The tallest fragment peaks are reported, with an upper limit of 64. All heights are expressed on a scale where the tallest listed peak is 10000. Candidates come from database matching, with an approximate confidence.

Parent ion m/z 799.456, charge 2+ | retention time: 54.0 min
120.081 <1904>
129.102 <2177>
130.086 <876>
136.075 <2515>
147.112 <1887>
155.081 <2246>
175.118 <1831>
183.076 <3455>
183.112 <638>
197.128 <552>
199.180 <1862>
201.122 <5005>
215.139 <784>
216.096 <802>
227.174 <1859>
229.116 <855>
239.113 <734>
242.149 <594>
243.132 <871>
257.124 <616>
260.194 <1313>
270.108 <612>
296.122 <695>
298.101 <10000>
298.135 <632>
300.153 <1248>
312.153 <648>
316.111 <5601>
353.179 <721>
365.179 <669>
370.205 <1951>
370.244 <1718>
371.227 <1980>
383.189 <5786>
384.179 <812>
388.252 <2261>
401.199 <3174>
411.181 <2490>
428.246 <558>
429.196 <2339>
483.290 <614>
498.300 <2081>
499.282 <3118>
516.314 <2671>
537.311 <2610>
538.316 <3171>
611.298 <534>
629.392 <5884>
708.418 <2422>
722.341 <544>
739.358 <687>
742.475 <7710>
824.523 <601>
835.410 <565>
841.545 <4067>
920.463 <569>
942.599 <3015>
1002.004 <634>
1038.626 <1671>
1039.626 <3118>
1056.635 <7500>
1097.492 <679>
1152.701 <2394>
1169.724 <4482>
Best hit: EADILNTVLLQQLK
Confidence in the match: 99%
Mods: none; Theoretical neutral mass: 1596.9087 Da; Intensity explained: 76%; Bond coverage: 11 of 13; Protein match: UBX domain-containing protein 2B (UBXN2B, Q14CS0); Organism: Homo sapiens; Precursor neutral mass: 1596.897 Da; Residues the ladder does not order: E1-D3
Fragment ions:
120.081 <1904> unassigned
129.102 <2177> y1-H2O
130.086 <876> y1-NH3
136.075 <2515> unassigned
147.112 <1887> y1
155.081 <2246> unassigned
175.118 <1831> unassigned
183.076 <3455> b2-H2O
183.112 <638> internal TV-H2O
197.128 <552> unassigned
199.180 <1862> internal IL-CO
201.122 <5005> internal TV
215.139 <784> unassigned
216.096 <802> internal NT
227.174 <1859> internal IL
229.116 <855> internal DI
239.113 <734> unassigned
242.149 <594> internal LQ
243.132 <871> unassigned
257.124 <616> internal QQ
260.194 <1313> y2
270.108 <612> unassigned
296.122 <695> unassigned
298.101 <10000> b3-H2O
298.135 <632> unassigned
300.153 <1248> internal ADI
312.153 <648> unassigned
316.111 <5601> b3
353.179 <721> unassigned
365.179 <669> unassigned
370.205 <1951> internal LQQ
370.244 <1718> y3-H2O
371.227 <1980> y3-NH3
383.189 <5786> unassigned
384.179 <812> unassigned
388.252 <2261> y3
401.199 <3174> a4
411.181 <2490> b4-H2O
428.246 <558> internal LNTV
429.196 <2339> b4
483.290 <614> internal LLQQ
498.300 <2081> y4-H2O
499.282 <3118> y4-NH3
516.314 <2671> y4
537.311 <2610> unassigned
538.316 <3171> unassigned
611.298 <534> unassigned
629.392 <5884> y5
708.418 <2422> unassigned
722.341 <544> unassigned
739.358 <687> b7-H2O
742.475 <7710> y6
824.523 <601> y7-NH3
835.410 <565> unassigned
841.545 <4067> y7
920.463 <569> unassigned
942.599 <3015> y8
1002.004 <634> unassigned
1038.626 <1671> y9-H2O
1039.626 <3118> y9-NH3
1056.635 <7500> y9
1097.492 <679> unassigned
1152.701 <2394> y10-NH3
1169.724 <4482> y10

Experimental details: Taxon: Homo sapiens. Fragmentation method: HCD.